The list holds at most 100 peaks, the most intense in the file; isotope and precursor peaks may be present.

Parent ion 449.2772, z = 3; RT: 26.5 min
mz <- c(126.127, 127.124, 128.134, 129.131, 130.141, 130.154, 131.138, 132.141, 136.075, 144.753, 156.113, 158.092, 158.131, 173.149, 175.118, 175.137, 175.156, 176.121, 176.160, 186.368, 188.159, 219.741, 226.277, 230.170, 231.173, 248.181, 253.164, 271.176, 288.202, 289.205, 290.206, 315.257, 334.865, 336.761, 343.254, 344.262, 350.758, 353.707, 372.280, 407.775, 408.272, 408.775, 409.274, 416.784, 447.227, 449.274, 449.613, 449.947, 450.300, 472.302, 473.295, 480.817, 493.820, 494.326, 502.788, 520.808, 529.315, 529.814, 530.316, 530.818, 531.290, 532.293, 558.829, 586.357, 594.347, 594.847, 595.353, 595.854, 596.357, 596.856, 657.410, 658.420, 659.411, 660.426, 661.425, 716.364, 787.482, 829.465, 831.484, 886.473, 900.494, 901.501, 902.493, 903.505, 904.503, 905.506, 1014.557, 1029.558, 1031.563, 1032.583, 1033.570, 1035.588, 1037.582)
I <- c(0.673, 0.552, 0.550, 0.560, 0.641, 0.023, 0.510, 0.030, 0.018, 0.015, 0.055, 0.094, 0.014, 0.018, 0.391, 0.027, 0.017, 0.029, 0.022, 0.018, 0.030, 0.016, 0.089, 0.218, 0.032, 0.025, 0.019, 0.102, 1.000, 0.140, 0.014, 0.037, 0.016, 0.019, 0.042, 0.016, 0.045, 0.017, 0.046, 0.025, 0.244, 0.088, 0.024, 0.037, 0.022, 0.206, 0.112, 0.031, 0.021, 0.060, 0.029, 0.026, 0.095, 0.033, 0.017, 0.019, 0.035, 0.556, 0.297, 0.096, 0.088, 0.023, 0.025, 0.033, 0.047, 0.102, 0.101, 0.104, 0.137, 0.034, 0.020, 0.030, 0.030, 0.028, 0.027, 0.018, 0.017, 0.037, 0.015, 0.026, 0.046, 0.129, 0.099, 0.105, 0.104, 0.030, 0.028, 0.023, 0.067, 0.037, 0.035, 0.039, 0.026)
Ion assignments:
175.118: y1
288.202: y2
531.290: y4
343.254: b1
350.758: b2²⁺
408.272: b3²⁺
472.302: b4²⁺
529.814: b5²⁺
586.357: b6²⁺
158.092: y1-NH3
271.176: y2-NH3
520.808: b5-H2O²⁺
315.257: a1
449.274: precursor³⁺
230.170: whole tag
126.127: reporter ion
127.124: reporter ion
128.134: reporter ion
129.131: reporter ion
130.141: reporter ion
131.138: reporter ion
132.141: reporter ion+i
176.121: y1+i
231.173: whole tag+i
289.205: y2+i
290.206: y2+2i
408.775: b3²⁺+i
409.274: b3²⁺+2i
530.316: b5²⁺+i
530.818: b5²⁺+2i
532.293: y4+i
Hits:
#1 (+229.16)-LK(+229.16)DQDLR (confident, 98%)
Elemental formula: C53[13C]8H106N14[15N]2O17; Calculated monoisotopic mass: 1344.8131 Da; Intensity explained: 74%; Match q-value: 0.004; Source protein: U3 small nucleolar RNA-associated protein NOL7 (NOL7, Q9UMY1); Protein's organism: Homo sapiens; Precursor neutral mass: 1344.810 Da; Residues whose order the peaks leave open: none

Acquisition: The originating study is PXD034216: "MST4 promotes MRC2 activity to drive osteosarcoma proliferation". The specimen is from Homo sapiens. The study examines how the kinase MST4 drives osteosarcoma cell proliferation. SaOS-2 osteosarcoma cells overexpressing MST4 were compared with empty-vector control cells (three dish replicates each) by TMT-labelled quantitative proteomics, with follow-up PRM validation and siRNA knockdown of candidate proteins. Experimental condition: strain: SaOS-2; material: osteosarcoma cells; tmt mix: MST4 overexpression and empty vector control, three replicates each. The sample was digested using trypsin. MS/MS on Orbitrap Fusion, fragmentation by HCD.